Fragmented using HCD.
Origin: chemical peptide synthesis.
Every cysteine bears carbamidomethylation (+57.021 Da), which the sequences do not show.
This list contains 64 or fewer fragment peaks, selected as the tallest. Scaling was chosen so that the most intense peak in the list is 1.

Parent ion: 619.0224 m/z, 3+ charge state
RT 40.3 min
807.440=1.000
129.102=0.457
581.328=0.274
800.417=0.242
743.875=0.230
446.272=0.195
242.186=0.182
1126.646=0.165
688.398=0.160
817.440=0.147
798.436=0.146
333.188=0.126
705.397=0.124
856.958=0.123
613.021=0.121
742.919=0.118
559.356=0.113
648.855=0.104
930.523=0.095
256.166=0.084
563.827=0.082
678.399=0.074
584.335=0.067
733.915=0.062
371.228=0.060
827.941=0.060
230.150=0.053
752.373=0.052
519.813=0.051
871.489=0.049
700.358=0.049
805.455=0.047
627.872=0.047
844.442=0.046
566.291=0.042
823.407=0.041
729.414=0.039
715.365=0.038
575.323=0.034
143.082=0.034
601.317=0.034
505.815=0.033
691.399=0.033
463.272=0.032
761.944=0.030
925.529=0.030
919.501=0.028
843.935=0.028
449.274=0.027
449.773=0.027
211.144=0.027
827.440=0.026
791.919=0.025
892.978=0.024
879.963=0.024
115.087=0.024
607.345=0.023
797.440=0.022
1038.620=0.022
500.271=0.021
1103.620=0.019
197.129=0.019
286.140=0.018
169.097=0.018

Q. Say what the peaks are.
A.
197.129  internal-PV
230.150  internal-TK
242.186  b2
333.188  y3
371.228  b3
446.272  y4
463.272  b8²⁺
500.271  b4
519.813  b9²⁺
559.356  y5
563.827  y10²⁺
575.323  b10-H2O²⁺
581.328  y15³⁺
584.335  b10²⁺
601.317  b5
613.021  p-H2O³⁺
627.872  y11²⁺
648.855  b11²⁺
678.399  y12²⁺
688.398  y6
705.397  b12²⁺
729.414  b6
733.915  y13-H2O²⁺
742.919  y13²⁺
761.944  b13²⁺
798.436  y14-H2O²⁺
800.417  y7-NH3
805.455  b14²⁺
807.440  y14²⁺
817.440  y7
871.489  y15²⁺
925.529  b8
930.523  y8
1038.620  b9
1126.646  y10

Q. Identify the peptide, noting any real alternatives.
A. LKEETKPVLEELISAR
Probability correct: 99%